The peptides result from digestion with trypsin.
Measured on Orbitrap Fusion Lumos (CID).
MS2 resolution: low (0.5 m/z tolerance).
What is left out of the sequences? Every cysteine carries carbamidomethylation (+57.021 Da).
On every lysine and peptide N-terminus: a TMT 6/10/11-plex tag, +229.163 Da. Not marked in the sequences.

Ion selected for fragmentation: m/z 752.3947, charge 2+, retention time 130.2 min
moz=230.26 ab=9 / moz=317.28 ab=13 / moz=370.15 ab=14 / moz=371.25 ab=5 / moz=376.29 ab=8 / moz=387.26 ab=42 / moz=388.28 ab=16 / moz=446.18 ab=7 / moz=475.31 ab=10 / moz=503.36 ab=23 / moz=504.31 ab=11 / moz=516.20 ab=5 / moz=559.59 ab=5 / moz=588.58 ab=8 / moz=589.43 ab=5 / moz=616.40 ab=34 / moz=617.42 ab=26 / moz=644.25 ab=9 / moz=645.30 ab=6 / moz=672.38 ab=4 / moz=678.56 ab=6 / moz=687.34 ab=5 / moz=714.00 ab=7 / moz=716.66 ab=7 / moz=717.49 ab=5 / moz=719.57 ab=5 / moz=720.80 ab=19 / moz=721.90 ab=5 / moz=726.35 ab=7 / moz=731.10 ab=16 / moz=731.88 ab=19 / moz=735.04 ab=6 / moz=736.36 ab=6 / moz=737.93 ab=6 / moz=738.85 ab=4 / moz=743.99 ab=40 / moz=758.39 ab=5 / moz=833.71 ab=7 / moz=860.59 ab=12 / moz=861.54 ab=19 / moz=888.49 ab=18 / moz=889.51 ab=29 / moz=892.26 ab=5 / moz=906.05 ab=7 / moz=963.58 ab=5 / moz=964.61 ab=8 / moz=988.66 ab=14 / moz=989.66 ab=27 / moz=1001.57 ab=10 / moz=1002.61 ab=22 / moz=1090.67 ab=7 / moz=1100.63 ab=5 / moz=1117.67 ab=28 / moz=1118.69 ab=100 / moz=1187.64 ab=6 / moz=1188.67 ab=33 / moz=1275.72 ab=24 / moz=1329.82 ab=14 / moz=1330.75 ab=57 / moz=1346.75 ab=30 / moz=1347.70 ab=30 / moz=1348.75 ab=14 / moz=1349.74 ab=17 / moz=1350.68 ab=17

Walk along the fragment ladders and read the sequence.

The precursor ion (m/z 752.3947, charge 2+) has a neutral mass of 1502.775 Da.

y series, read from the C-terminus, beginning at water plus a proton (19.018):
y? 387.26: +368.24 = a stretch that the mass alone does not identify
y? 516.20: +128.94 = E
y? 644.25: +128.05 = Q
y? 888.49: +244.24 = a gap, perhaps D + E, or F + P, or L/I + M, or M(+15.99) + P
y? 1001.57: +113.08 = L/I
y? 1187.64: +186.07 = W
Final y -> MH+: 316.14 = S with the terminal +229.16

b series from the N-terminal end, starting value H+ (1.007):
b1 317.28: +316.27 = S with the terminal +229.16
b2 503.36: +186.08 = W
b3 616.40: +113.04 = L/I
b5 860.59: +244.19 = a gap, perhaps D + E, or F + P, or L/I + M, or M(+15.99) + P
b6 988.66: +128.07 = Q
b7 1117.67: +129.01 = E
b9 1329.82: +212.15 = a gap, perhaps D + P, or L/I + V
MH+ minus water minus the last b ion: 155.95 = R

Putting the steps together: SWL{244.19}QE{212.15}R. This is not a full sequence. L is written for L/I.

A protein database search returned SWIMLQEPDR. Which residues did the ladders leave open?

ML accounts for the 244.19 gap (calc. 244.125).
PD accounts for the 212.15 gap (calc. 212.080).
Peptide mass: 1502.775 Da (calculated).

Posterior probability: 0.99
Peak identities:
- 387.26: y3
- 516.20: y4
- 644.25: y5
- 888.49: y7
- 1001.57: y8
- 1187.64: y9
- 317.28: b1
- 503.36: b2
- 616.40: b3
- 860.59: b5
- 988.66: b6
- 1117.67: b7
- 1329.82: b9
- 1100.63: b7-NH3
- 475.31: a2
- 588.58: a3
- 719.57: a4
- 370.15: y3-NH3 or y6-H2O^2
- 388.28: y3 13C